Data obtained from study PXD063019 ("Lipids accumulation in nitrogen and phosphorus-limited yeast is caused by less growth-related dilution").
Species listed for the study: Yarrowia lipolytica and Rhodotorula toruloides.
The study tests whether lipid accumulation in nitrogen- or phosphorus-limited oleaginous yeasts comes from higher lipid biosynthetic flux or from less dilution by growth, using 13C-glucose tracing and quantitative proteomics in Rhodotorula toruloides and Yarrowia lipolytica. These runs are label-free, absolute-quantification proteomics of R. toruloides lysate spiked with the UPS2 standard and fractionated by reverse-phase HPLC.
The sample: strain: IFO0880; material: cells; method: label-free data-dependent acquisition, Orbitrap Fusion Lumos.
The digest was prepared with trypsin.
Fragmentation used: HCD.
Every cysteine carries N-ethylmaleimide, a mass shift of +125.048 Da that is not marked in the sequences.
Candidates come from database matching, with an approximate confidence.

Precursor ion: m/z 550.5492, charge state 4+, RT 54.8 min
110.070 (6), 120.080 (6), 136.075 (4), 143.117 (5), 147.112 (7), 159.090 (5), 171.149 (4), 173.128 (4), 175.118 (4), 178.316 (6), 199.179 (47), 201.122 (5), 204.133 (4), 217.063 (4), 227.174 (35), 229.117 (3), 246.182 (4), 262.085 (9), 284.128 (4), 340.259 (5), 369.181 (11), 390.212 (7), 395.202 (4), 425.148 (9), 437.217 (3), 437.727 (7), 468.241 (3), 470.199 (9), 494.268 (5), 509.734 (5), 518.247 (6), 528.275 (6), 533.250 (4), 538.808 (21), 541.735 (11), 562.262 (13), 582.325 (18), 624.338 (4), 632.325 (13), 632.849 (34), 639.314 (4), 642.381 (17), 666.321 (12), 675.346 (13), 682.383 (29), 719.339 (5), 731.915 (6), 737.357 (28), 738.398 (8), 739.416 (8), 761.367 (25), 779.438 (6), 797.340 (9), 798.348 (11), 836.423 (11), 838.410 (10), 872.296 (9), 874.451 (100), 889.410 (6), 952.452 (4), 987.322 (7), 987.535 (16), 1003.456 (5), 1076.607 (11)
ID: SHTSGPVAVVTSPSLHPPTLSK
Assignment confidence: 0.99
Competing matches: none
PTMs: none; Elemental formula: C97H159N27O31; Calculated mass: 2198.1695 Da; Mass error: -0.8 ppm; Share of listed intensity explained: 33%; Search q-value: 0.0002; Precursor neutral mass: 2198.168 Da
Peak identities: y1 +K (147.112), y6 (642.381), y7 +H (779.438), y10 +PSL (1076.607), y10²⁺ (538.808), y11²⁺ +S (582.325), y12²⁺ +T (632.849), y13²⁺ +V (682.383), y14²⁺ +V (731.915), b5 (470.199), b6²⁺ +P (284.128), b7 +V (666.321), b8 +A (737.357), b8²⁺ (369.181), b9 +V (836.423), y12-NH3²⁺ (624.338), b8-H2O (719.339), imm(H) (110.070)
Likely co-fragmented peptide: M(+15.99)NYLGDWGK [z=2] - y2 (204.133), b2 (262.085), y3 (390.212), b3 (425.148), y5 (562.262), y6 (675.346), y7 (838.410), y8 (952.452)